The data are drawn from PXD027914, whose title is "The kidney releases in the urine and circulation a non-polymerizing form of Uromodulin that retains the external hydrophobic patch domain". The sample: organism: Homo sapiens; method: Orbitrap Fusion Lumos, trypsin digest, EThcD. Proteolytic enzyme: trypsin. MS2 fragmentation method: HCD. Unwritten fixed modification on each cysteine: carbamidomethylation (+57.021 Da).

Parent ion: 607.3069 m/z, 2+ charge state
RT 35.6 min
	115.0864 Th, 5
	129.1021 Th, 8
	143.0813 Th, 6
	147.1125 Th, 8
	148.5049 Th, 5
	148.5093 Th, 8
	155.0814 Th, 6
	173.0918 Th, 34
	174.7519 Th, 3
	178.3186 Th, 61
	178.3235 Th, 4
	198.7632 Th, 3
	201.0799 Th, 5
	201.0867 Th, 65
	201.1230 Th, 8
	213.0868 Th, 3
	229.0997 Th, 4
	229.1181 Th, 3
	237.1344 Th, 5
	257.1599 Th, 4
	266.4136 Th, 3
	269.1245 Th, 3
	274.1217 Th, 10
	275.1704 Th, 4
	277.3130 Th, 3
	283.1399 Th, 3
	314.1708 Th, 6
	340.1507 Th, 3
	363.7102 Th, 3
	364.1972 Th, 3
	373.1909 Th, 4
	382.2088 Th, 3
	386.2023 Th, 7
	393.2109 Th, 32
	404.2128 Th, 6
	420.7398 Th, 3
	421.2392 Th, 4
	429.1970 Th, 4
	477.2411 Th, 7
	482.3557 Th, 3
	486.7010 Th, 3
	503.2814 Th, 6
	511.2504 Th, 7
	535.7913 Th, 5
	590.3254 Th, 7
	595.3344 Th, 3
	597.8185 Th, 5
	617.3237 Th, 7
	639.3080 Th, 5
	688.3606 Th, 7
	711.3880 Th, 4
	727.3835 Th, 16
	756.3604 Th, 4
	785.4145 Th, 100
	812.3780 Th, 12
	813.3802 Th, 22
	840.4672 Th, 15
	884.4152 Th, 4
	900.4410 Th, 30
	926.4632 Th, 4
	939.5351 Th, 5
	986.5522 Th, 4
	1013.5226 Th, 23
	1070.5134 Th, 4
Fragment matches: 147.1125 = y1 | 275.1704 = y2 | 404.2128 = y3 | 503.2814 = y4 | 617.3237 = y5 | 688.3606 = y6 | 785.4145 = y7 | 393.2109 = y7^2+ | 900.4410 = y8 | 1013.5226 = y9 | 201.0867 = b2 | 314.1708 = b3 | 429.1970 = b4 | 129.1021 = y1-H2O | 257.1599 = y2-H2O | 386.2023 = y3-H2O | 173.0918 = a2 | 201.1230 = int. LD-CO | 213.0868 = int. DP | 229.1181 = int. LD | 283.1399 = int. PAN | 382.2088 = int. PANV | 511.2504 = int. PANVE | 639.3080 = int. PANVEQ
Assignment: AELDPANVEQK
Confidence: 99%
Alternatives: nothing close
Chemical formula: C51H84N14O20
Mass error: +0.5 ppm
Observed mass: 1212.599 Da